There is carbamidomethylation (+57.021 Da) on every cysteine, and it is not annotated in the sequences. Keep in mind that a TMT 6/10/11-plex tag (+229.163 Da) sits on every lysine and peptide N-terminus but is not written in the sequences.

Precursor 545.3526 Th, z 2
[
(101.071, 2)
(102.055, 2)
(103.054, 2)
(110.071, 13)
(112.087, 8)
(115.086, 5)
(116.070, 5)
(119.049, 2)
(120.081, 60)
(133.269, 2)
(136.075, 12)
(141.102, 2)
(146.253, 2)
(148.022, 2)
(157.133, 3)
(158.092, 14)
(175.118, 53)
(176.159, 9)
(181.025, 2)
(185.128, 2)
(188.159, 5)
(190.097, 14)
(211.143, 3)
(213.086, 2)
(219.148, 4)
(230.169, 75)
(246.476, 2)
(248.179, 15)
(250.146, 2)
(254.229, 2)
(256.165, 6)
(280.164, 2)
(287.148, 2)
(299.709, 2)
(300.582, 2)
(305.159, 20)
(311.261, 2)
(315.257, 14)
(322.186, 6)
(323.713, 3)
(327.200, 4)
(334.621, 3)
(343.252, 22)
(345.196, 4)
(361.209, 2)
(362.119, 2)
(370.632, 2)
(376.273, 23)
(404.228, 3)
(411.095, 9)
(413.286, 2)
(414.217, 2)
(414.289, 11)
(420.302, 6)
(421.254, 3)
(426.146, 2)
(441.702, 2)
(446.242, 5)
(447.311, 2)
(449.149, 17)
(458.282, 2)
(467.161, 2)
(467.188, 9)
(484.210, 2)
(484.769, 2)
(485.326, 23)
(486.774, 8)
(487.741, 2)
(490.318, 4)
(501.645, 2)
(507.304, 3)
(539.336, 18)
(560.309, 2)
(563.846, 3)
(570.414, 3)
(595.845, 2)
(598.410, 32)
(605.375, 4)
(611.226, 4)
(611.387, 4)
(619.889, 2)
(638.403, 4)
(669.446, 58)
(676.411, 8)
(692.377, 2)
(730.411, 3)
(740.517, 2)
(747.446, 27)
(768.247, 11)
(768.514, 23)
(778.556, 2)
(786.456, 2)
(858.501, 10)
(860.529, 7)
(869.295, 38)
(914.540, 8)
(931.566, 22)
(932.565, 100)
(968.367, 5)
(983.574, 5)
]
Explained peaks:
mz,ion
112.087,imm. R-NH3
120.081,imm. F
158.092,y1-NH3
175.118,y1
230.169,intact tag
256.165,int. AAL
305.159,y2-NH3
315.257,a1
322.186,y2
327.200,int. AALA
343.252,b1
404.228,y3-NH3
414.289,b2
421.254,y3
485.326,b3
570.414,a4
598.410,b4
605.375,y5
669.446,b5
676.411,y6
740.517,a6
747.446,y7
768.514,b6
Rank 1: LAALAVFR
Chance of being right: 99%
Other contenders: none close
Chemical formula: C49[13C]4H89N12[15N]O11 | Mass error: -0.2 ppm | Bonds covered: 7 of 7 | Neutral mass: 1088.691 Da

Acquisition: The biological source of the sample is Nematostella vectensis. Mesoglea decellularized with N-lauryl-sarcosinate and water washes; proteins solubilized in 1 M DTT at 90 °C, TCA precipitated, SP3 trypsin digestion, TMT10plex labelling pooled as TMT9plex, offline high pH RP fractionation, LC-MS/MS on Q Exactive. Recorded for this sample: material: decellularized mesoglea (extracellular matrix). Proteolytic enzyme: trypsin. Recorded on Q Exactive.